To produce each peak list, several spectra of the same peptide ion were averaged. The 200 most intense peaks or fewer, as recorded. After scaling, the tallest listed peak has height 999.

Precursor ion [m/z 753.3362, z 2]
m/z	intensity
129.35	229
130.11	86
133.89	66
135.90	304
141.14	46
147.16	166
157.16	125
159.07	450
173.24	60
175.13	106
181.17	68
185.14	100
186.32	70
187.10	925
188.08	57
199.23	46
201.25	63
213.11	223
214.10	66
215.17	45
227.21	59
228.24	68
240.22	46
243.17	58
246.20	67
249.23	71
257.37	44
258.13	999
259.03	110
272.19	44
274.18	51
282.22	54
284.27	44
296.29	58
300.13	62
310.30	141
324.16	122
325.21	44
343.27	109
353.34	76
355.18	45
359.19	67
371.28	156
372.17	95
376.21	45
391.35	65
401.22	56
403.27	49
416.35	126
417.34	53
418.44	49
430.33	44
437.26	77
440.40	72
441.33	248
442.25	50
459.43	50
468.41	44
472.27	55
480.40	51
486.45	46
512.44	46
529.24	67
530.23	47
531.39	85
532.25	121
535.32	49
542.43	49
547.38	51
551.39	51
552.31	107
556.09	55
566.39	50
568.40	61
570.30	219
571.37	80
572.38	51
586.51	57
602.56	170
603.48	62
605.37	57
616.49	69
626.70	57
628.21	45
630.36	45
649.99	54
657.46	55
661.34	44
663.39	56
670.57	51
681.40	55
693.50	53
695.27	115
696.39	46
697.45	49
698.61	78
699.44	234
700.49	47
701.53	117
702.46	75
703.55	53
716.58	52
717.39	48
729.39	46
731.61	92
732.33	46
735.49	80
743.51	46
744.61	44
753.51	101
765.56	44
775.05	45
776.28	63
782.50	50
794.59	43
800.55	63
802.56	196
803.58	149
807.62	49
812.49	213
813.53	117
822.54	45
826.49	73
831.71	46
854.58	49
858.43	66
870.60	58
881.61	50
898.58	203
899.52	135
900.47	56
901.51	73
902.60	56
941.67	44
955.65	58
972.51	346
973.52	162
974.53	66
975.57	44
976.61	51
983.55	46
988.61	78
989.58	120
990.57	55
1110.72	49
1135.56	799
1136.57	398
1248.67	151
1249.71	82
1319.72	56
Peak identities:
147.16	y_1
310.30	y_2
441.33	y_3
570.30	y_4
699.44	y_5
812.49	y_6
972.51	y_7
1135.56	y_8
1248.67	y_9
1319.72	y_10
187.10	b_2
258.13	b_3
371.28	b_4
552.31	y_4-H2O
681.40	y_5-H2O
240.22	b_3-H2O
353.34	b_4-H2O
159.07	a_2
343.27	a_4
442.25	y_3 isotope
571.37	y_4 isotope
700.49	y_5 isotope
813.53	y_6 isotope
973.52	y_7 isotope
1136.57	y_8 isotope
1249.71	y_9 isotope
Leading candidate: DAAIYC(cam)IEEMYK 99%
Molecular formula: C66H100N14O22S2
Bonds covered: 10 of 11
Order not fixed by the main ion series: D1-A2

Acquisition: Taxon: Zea mays. Fragmentation mode: HCD. Low-resolution MS/MS; allow 0.5 m/z on fragment masses.